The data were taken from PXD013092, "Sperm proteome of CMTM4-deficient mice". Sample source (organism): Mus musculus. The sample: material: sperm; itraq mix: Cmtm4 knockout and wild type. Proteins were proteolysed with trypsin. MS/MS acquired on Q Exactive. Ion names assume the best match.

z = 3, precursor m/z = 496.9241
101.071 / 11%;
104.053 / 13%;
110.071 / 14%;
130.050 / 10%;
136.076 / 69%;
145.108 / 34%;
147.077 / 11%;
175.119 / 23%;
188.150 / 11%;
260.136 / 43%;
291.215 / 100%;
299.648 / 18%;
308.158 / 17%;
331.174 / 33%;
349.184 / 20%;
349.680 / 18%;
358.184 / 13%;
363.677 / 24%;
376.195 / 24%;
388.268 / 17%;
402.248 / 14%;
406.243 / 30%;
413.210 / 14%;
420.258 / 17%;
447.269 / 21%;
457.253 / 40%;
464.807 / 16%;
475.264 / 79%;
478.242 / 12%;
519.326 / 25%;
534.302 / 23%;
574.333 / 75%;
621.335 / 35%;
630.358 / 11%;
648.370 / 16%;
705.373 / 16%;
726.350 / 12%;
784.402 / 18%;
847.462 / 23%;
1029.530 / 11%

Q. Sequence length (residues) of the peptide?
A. 11 amino acid residues.

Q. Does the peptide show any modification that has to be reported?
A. Yes, the peptide has an iTRAQ 4-plex tag on the N-terminus and an iTRAQ 4-plex tag on K11.

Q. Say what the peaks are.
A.
ion	m/z
y1 +K[iTRAQ4plex]	291.22
y2 +E	420.26
y3 +N	534.30
y4 +S	621.34
y5 +Y	784.40
b3 +[iTRAQ4plex]-GSS	376.20
b4 +V	475.26
b5 +V	574.33
b6 +M	705.37
y2-H2O	402.25
b3-H2O	358.18
b4-H2O	457.25
a4	447.27
M immonium	104.05
Y immonium	136.08
whole tag	145.11

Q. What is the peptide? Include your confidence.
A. [iTRAQ4plex]-GSSVVMYSNEK[iTRAQ4plex] (99%)

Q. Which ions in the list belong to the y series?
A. y1, y2, y3, y4 and y5.

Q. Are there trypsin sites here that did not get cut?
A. There are none.